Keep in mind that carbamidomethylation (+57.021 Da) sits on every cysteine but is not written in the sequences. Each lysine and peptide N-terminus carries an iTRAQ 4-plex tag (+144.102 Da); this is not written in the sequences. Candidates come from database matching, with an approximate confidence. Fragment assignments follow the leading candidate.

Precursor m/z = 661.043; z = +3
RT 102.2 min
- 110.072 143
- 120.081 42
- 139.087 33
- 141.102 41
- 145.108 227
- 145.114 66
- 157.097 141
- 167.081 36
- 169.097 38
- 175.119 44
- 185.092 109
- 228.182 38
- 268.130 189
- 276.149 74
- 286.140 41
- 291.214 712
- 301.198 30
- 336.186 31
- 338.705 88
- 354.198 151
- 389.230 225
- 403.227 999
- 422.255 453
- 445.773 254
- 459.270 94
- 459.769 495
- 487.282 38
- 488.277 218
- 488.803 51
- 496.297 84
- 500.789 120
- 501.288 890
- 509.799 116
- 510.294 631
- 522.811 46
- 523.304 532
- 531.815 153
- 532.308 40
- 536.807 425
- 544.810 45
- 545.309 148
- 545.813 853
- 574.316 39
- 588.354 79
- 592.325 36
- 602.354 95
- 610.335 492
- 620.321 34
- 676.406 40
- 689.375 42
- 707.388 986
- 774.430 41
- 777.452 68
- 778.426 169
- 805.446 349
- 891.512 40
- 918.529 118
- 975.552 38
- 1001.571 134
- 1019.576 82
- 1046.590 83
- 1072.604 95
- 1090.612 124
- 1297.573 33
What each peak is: b4++ 403.23; y5 707.39; b6-H2O++ 501.29; b7++ 545.81; y1 291.21; b6++ 510.29; y3 523.30; b5++ 459.77; y4 610.34; y2 422.26; b7-H2O++ 536.81; b4 805.45; tag ion 145.11; internal PST-H2O 268.13; y6 778.43; y5++ 354.20; internal PS-CO 157.10; b6-H2O 1001.57; b7 1090.61; b5 918.53; internal PS 185.09; b8++ 602.35; b7-H2O 1072.60; b3++ 338.71; b6 1019.58; b1 276.15; a4 777.45; y5-H2O 689.38; internal AP-CO 141.10; internal PST 286.14; y7 891.51; b3 676.41; internal AP 169.10; y4-H2O 592.33; internal PS-H2O 167.08
Top candidate: MQKEITALAPSTMK
Match confidence: 99%
Theoretical neutral mass: 1980.1113 Da; Share of listed intensity explained: 81%; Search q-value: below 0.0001; Neutral mass: 1980.107 Da; Order not fixed by the main ion series: Q2-K3

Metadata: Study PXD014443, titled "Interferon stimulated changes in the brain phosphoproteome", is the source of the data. Sampled organism(s): Mus musculus. Sample details: material: primary astrocytes; extract: singly phosphorylated peptides; fraction: 2. Protein digestion was performed with trypsin. What were the spectra measured on? Q Exactive.